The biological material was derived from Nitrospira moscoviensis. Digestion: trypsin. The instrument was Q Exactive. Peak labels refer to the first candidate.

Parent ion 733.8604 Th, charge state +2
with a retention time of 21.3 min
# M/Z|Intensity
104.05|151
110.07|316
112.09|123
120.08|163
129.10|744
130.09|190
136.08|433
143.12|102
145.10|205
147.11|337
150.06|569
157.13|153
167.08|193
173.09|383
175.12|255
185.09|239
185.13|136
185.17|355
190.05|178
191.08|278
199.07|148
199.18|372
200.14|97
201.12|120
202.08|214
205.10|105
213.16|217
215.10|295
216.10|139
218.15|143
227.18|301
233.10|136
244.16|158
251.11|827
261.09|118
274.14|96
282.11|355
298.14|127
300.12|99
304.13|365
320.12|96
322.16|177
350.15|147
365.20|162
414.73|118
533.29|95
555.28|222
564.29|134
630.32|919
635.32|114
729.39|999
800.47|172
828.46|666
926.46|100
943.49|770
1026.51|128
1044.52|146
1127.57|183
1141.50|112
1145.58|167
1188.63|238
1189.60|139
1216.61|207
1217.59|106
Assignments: 150.06: y(1); 251.11: y(2); 630.32: b(6); 729.39: b(7); 365.20: b(7)++; 828.46: b(8); 414.73: b(8)++; 943.49: b(9); 1145.58: b(11); 1216.61: b(12); 233.10: y(2)-H2O; 304.13: y(3)-H2O; 926.46: b(9)-NH3; 1127.57: b(11)-H2O; 564.29: b(11)-H2O++; 800.47: a(8); 145.10: TA-CO internal; 173.09: TA internal; 201.12: LS internal; 215.10: DV internal; 274.14: TTA internal; 104.05: Imm-M; 112.09: Imm-R-NH3
Peptide matches:
  RLSGTDVVDTTATM: 99%
Molecular formula: C59H103N17O24S | Precursor mass error: -1.4 ppm | Intensity explained: 48% | Cleavages seen: 7 of 13 | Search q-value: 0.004 | Measured neutral mass: 1465.706 Da